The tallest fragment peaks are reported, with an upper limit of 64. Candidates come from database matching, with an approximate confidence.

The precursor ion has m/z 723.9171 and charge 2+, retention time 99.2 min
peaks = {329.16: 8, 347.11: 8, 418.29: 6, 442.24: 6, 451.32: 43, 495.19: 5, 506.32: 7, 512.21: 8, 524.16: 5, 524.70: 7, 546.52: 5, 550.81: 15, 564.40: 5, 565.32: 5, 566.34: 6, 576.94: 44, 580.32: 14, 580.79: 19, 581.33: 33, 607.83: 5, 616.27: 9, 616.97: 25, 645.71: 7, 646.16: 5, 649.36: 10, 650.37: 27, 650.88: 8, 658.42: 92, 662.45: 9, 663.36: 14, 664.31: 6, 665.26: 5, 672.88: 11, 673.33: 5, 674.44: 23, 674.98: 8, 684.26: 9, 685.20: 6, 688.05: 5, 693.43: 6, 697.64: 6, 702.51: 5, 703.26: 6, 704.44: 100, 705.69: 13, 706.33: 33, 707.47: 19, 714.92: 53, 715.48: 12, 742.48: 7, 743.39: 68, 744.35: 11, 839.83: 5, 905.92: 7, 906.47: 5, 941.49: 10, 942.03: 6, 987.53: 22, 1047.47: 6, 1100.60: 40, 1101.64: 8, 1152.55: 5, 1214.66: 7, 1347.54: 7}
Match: [TMTpro]-TQGLPWINTL
Est. probability: 0.99
Modified residues: a TMTpro tag on the N-terminus
Theoretical neutral mass: 1445.8203 Da
Mass error: -0.5 ppm
Intensity explained: 34%
Protein: Peptidase S45, penicillin amidase (KY5_0653c, A0A291Q1Q8)
Protein positions: 430-439
Observed mass: 1445.820 Da
Termini: one end was not made by the enzyme
Stretches of unproven order: T1-L4, P5-W6, T9-L10
Assigned peaks: {"329.16": "y3-H2O", "347.11": "y3", "442.24": "y4-H2O", "506.32": "a2", "704.44": "b4", "714.92": "p-H2O²⁺", "743.39": "y6", "744.35": "y6 M+1", "987.53": "b6", "1100.60": "b7", "1101.64": "b7 M+1", "1214.66": "b8"}

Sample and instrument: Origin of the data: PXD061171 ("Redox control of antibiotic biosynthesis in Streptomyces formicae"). Sample origin: Streptomyces formicae. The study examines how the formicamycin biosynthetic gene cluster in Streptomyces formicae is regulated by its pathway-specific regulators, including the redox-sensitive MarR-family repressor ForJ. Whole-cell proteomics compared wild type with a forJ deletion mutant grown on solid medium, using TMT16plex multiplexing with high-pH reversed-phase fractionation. Recorded for this sample: material: whole-cell biomass; medium: SFM agar; time: 5 days growth. The proteins had been digested by trypsin. Setup: Orbitrap Eclipse, CID. Fragment tolerance: 0.5 m/z.